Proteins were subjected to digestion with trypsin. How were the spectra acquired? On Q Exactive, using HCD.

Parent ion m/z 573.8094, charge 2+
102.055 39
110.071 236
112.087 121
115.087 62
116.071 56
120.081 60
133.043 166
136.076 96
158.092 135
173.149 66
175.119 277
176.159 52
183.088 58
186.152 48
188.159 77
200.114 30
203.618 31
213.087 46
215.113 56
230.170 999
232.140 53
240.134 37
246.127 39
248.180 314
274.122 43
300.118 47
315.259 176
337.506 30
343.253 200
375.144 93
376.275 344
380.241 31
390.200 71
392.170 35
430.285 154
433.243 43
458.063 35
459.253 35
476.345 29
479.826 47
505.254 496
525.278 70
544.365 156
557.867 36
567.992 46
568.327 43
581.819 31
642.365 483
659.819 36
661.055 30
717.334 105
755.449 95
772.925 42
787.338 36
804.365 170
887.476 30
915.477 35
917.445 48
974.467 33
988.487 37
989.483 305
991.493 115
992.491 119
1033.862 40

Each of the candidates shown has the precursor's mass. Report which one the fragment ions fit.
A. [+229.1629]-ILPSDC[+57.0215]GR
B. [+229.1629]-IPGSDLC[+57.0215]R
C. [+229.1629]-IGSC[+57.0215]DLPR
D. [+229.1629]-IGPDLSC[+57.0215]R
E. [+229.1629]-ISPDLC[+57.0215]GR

Pick E, [+229.1629]-ISPDLC[+57.0215]GR.

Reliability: secure
Ions assigned: {"imm R-17": 112.087, "imm C(cam)": 133.043, "y1-17": 158.092, "y1": 175.119, "y2-17": 215.113, "intact tag": 230.170, "y2": 232.140, "internal-SPD": 300.118, "a1": 315.259, "b1": 343.253, "y3-17": 375.144, "y3": 392.170, "b2": 430.285, "y4": 505.254, "b4": 642.365, "y6": 717.334, "b5": 755.449, "y7-17": 787.338, "y7": 804.365, "b6": 915.477}